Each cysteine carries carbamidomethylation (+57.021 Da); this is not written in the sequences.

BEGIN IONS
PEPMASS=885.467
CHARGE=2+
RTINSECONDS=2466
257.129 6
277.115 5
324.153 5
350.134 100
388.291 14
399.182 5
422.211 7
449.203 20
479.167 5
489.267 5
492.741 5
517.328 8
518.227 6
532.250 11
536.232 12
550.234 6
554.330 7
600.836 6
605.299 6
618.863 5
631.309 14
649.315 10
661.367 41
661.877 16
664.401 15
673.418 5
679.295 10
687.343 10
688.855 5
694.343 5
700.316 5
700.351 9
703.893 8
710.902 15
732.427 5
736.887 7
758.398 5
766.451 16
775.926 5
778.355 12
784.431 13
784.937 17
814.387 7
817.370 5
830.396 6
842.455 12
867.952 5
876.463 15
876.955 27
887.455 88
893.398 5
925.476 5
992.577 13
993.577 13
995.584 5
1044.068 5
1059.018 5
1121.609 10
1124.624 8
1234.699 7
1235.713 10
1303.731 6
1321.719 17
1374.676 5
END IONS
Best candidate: SDFVSLENLTFELKK, very high, 99%
Modifications: none
Formula: C81H128N18O26
Calculated monoisotopic mass: 1768.9247 Da
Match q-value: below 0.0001
Stretches of unproven order: S1-D2, N8-T10, L13-K15
Fragment ions:
277.115: FE internal
350.134: b3
388.291: y3
449.203: b4
517.328: y4
518.227: b5-H2O
536.232: b5
631.309: b6-H2O
649.315: b6
661.367: y11++
664.401: y5
710.902: y12++
775.926: y13-NH3++
778.355: b7
784.431: y13++
784.937: y13++ M+1
876.463: precursor-H2O++
876.955: precursor-NH3++
992.577: y8
993.577: y8 M+1
1121.609: y9
1234.699: y10
1235.713: y10 M+1
1303.731: y11-H2O
1321.719: y11

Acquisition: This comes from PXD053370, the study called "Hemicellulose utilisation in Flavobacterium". Sample: Flavobacterium sp. F52. Sample details: strain: DSM2064 (UW101); material: whole cells; medium: minimal A medium with glucose. Digested with trypsin. The measurements were made on Orbitrap Fusion.